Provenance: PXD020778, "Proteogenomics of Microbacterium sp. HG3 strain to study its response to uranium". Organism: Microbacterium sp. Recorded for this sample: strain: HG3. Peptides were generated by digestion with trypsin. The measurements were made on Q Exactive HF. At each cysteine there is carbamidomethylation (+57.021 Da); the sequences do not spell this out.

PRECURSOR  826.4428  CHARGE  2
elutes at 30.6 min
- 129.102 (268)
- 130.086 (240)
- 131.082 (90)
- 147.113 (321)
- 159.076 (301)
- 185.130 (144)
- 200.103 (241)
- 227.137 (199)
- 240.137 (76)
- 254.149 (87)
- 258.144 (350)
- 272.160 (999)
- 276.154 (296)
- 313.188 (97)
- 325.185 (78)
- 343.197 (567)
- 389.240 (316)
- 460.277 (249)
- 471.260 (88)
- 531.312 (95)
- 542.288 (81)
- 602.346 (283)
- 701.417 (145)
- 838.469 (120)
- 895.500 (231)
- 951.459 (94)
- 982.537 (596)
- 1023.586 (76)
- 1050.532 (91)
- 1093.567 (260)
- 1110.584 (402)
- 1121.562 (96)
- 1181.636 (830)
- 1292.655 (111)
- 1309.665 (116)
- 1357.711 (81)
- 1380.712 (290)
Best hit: SALAQAQSGHVAAALEK
Conf.: high, 99%
Competing matches: -
Molecular formula: C70H118N22O24
Precursor error: +1.3 ppm
Intensity explained: 95%
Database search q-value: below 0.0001
Peak labels: 129.102 [y1-H2O], 130.086 [y1-NH3], 131.082 [a2], 147.113 [y1], 159.076 [b2], 185.130 [int AL], 200.103 [int AQ], 254.149 [b3-H2O], 258.144 [y2-H2O], 272.160 [b3], 276.154 [y2], 313.188 [int LAQ], 325.185 [b4-H2O], 343.197 [b4], 389.240 [y3], 460.277 [y4], 471.260 [b5], 531.312 [y5], 542.288 [b6], 602.346 [y6], 701.417 [y7], 838.469 [y8], 895.500 [y9], 951.459 [b10], 982.537 [y10], 1050.532 [b11], 1093.567 [y11-NH3], 1110.584 [y11], 1121.562 [b12], 1181.636 [y12], 1292.655 [y13-NH3], 1309.665 [y13], 1380.712 [y14]